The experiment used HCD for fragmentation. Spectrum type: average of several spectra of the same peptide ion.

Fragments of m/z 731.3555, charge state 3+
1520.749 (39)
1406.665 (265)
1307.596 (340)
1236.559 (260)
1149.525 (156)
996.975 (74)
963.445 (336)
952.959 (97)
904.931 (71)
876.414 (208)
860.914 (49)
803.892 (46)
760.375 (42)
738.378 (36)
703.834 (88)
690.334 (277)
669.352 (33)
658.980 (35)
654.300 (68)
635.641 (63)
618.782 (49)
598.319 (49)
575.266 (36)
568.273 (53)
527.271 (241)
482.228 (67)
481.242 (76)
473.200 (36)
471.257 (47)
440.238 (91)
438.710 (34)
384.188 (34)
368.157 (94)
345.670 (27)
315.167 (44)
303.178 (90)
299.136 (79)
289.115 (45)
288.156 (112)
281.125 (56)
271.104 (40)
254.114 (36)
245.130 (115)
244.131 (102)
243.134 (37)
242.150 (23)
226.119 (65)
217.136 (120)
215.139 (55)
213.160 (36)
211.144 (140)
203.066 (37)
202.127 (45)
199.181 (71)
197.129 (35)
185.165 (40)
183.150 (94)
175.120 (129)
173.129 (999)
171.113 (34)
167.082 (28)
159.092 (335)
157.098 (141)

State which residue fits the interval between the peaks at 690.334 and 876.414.
Peak-to-peak difference 186.080; matches tryptophan (W), residue mass 186.079.

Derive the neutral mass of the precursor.
Subtract 1.00728 from the m/z and multiply the result by 3: 2191.045 Da.

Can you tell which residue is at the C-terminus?
Residue: arginine (R).

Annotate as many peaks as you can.
159.092	imm W
171.113	internal VA
173.129	a2
175.120	y1
185.165	internal IV-CO
213.160	internal IV
271.104	internal SNS-H2O
281.125	internal PSN-H2O
288.156	b3
289.115	internal SNS
299.136	internal PSN
303.178	y2
315.167	internal NSI
345.670	y5(2+)
438.710	y6(2+)
440.238	y3
482.228	y7(2+)
527.271	y4
568.273	b6-H2O
575.266	y8(2+)
598.319	internal PSNSIV
618.782	y9(2+)
635.641	y16(3+)
654.300	y10(2+)
690.334	y5
703.834	y11(2+)
760.375	y12(2+)
803.892	y13(2+)
860.914	y14(2+)
876.414	y6
952.959	y16(2+)
963.445	y7
1149.525	y8
1236.559	y9
1307.596	y10
1406.665	y11

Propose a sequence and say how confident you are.
SLSPSNSIVASWSWYSHQR
Confidence in the match: 0.99